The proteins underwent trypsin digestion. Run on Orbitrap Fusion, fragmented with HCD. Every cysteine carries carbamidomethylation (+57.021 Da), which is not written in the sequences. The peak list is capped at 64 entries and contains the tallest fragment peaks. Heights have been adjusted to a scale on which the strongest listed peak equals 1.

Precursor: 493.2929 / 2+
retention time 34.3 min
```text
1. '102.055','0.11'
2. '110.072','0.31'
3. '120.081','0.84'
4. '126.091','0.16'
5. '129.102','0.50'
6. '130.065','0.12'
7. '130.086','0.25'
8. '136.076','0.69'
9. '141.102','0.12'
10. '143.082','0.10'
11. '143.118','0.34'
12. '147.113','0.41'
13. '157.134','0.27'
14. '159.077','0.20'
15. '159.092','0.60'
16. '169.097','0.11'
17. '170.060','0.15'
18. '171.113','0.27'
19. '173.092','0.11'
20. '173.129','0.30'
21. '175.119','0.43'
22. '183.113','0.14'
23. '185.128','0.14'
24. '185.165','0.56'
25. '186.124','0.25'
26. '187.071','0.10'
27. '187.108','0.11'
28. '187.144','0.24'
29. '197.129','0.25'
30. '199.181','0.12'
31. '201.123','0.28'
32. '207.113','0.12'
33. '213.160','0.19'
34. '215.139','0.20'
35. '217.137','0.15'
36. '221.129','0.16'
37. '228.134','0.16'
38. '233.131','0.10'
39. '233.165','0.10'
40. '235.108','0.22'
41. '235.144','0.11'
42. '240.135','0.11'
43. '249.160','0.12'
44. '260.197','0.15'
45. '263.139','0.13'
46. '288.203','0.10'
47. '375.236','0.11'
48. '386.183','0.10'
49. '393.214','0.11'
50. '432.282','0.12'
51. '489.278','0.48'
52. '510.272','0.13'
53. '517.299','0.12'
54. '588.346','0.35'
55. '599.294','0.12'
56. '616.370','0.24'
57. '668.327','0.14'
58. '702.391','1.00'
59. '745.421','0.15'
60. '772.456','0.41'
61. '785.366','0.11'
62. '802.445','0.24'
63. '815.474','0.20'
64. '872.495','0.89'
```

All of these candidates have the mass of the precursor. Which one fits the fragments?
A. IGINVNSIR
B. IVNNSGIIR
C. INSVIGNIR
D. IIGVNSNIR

(A)
For the b and y ions, the match counts are 9 for A, 4 for B, 4 for C and 5 for D.

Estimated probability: 99%
Ions assigned: 702.391: y6; 872.495: y8; 489.278: y4; 175.119: y1; 588.346: y5; 143.118: a2; 171.113: b2; 815.474: y7; 375.236: y3; 288.203: y2